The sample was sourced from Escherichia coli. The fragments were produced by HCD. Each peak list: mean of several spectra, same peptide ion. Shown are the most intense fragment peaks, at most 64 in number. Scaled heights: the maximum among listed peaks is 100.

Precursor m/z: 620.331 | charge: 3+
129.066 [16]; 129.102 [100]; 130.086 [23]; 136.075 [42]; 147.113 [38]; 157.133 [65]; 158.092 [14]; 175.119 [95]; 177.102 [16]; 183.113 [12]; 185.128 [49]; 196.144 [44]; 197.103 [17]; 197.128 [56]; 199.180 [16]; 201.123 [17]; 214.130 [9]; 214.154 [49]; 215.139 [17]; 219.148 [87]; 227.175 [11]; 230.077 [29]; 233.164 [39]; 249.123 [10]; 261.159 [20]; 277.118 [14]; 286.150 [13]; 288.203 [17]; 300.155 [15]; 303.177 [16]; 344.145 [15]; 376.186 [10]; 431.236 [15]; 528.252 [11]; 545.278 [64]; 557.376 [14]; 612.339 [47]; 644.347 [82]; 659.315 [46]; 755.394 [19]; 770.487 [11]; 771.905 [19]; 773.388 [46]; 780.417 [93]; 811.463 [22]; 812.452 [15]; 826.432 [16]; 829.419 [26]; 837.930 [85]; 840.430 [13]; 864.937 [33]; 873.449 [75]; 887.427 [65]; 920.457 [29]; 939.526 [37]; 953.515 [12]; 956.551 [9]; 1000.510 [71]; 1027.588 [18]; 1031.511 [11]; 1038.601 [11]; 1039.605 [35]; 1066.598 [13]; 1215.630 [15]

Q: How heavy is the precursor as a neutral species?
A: Mass (neutral) 1857.971 Da, computed as (m/z − 1.00728) × 3.

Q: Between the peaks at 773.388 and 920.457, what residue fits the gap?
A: The two peaks differ by 147.069; this matches phenylalanine (F), residue mass 147.068.

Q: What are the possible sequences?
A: IADLRLEQFEVNQQR
Est. probability: 0.99

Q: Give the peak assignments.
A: 175.119 is y1, 780.417 is y12(2+), 837.930 is y13(2+), 644.347 is y5, 873.449 is y14(2+), 157.133 is a2, 545.278 is y4, 185.128 is b2, 773.388 is y6, 939.526 is b8, 864.937 is y14-17(2+), 920.457 is y7, 829.419 is y13-17(2+), 811.463 is b7, 771.905 is y12-17(2+), 303.177 is y2, 431.236 is y3, 300.155 is b3, 1215.630 is b10, 158.092 is y1-17, 277.118 is int(FE), 286.150 is y2-17, 528.252 is y4-17, 376.186 is int(FEV), 249.123 is int(FE-28)

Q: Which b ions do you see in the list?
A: b2, b3, b7, b8 and b10.

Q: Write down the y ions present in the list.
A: y1, y2, y3, y4, y5, y6, y7, y12, y13 and y14.

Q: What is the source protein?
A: Mechanosensitive channel MscK (mscK, P77338), residues 369 to 383.